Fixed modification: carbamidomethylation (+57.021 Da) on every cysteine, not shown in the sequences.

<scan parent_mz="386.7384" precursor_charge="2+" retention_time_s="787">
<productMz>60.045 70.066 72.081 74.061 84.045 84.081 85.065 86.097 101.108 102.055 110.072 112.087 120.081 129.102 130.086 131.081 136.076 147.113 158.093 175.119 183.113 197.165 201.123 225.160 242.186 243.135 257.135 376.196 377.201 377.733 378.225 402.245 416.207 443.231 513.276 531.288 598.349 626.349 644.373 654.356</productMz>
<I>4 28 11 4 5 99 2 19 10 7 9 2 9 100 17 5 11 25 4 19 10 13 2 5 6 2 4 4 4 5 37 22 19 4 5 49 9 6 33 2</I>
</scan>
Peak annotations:
175.119,y1
402.245,y4
531.288,y5
644.373,y6
242.186,b2
158.093,y1-NH3
513.276,y5-H2O
225.160,b2-NH3
101.108,a1
377.733,prec-H2O++
378.225,prec-NH3++
84.045,immonium E-H2O
84.081,immonium K-NH3
86.097,immonium L/I
102.055,immonium E
112.087,immonium R-NH3
Hits:
#1 KLEGGLR (prob. 0.99)
Molecular formula: C33H61N11O10
Mass error: +2.5 ppm
Share of listed intensity explained: 52%
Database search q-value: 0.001
Residues the ladder does not order: G4-L6

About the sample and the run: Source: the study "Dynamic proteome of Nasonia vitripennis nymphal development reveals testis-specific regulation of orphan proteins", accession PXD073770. The specimen is from Nasonia vitripennis. The proteins had been digested by trypsin. Instrument = Q Exactive HF.